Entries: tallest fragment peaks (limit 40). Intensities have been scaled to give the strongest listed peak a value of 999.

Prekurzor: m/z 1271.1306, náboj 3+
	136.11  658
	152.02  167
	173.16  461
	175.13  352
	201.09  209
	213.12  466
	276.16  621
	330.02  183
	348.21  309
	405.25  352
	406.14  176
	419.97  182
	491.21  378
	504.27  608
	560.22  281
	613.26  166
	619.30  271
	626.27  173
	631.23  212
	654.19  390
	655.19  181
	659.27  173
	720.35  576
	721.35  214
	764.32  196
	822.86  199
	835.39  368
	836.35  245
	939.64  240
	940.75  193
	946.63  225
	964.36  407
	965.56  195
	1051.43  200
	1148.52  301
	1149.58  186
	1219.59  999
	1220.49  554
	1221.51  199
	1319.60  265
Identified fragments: no ion series assigned
Likeliest peptide: none found
Precursor neutral mass: 3810.370 Da

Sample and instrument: Taxon: Mus musculus. The instrument used was Orbitrap Fusion Lumos. Low-resolution MS/MS; allow 0.5 m/z on fragment masses.